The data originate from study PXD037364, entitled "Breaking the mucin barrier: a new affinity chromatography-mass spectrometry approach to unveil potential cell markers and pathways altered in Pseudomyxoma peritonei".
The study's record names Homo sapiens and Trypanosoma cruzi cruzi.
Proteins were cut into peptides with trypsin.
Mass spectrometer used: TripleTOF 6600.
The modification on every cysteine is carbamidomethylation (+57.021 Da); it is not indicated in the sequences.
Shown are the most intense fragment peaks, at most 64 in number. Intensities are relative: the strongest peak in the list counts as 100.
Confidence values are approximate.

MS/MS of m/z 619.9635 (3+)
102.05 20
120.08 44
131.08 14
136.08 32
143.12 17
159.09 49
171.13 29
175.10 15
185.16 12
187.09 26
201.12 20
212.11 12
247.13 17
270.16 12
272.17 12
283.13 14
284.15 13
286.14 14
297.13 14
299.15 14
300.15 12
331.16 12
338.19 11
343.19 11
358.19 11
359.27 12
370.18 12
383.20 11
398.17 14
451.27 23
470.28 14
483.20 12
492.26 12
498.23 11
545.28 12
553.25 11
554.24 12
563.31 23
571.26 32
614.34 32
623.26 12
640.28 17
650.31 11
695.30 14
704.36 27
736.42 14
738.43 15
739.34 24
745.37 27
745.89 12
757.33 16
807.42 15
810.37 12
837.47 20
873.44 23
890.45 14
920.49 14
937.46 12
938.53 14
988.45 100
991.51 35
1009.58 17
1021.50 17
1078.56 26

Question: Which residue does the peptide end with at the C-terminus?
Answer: Arginine (R)

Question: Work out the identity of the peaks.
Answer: 338.19 = y2 | 451.27 = y3 | 614.34 = y4 | 745.37 = y5 | 873.44 = y7 | 988.45 = y8 | 571.26 = b4 | 757.33 = b5 | 299.15 = y4-NH3++ | 553.25 = b4-H2O | 554.24 = b4-NH3 | 739.34 = b5-H2O | 136.08 = Imm-Y | 159.09 = Imm-W

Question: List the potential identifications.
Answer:
- QQWQWIDGAMYLYR (0.99)

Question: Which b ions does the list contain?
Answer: b4 and b5.